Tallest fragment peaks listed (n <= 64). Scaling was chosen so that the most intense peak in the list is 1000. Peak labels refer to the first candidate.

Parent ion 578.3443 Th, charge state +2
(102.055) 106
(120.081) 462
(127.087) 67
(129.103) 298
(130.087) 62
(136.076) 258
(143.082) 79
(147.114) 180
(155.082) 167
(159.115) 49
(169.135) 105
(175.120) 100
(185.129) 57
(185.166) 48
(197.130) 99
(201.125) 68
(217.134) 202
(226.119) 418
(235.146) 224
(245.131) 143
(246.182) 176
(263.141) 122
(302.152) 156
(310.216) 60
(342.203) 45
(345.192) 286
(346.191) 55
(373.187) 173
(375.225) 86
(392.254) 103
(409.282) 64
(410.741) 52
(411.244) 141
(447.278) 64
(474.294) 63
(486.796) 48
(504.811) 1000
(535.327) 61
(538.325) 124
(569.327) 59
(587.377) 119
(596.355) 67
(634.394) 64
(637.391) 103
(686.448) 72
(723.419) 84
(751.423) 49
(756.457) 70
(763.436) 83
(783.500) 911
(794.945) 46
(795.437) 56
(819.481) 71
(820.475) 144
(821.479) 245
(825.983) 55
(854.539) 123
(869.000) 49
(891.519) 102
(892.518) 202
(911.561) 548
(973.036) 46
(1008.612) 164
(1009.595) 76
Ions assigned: y1 +K 147.114; y2 +V 246.182; y3 +E 375.225; y4 +V 474.294; y5 +L 587.377; y6 +V 686.448; y7 +P 783.500; y7^2+ 392.254; y8 +A 854.539; y9 +G 911.561; y10 +P 1008.612; y10^2+ 504.811; b2 +FP 245.131; b3 +G 302.152; b4 +A 373.187; y1-H2O 129.103; y1-NH3 130.087; y9-H2O^2+ 447.278; a2 217.134; a4 345.192; internal PG-CO 127.087; internal PG 155.082; internal PV-CO 169.135; internal PV 197.130; internal PGA 226.119; internal PVL 310.216; internal LVE 342.203; internal PVLV 409.282; internal PGAPVL 535.327; internal PVLVE 538.325; internal PVLVEV 637.391; immonium E 102.055; immonium F 120.081
Match: FPGAPVLVEVK (very strong)
Mods: none
Calculated mass: 1154.6699 Da
Intensity explained: 70%
Bond coverage: 10 of 10
Protein match: Phosphomannomutase / phosphoglucomutase (SAMN02745219_01537, A0A1M6FSZ0)
Position in protein: 276-286
Neutral mass: 1154.674 Da

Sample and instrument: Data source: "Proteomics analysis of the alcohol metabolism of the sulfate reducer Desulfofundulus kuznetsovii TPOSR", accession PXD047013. The sample was taken from Desulfofundulus sp. TPOSR. The sample: strain: TPOSR (DSM 110707); genome: GCF_011393055.1; material: cells; treatment: lactate (20 mM) as electron donor; time: mid-exponential phase. Cleaved with trypsin. Spectra from Orbitrap Exploris 480, fragmentation method HCD.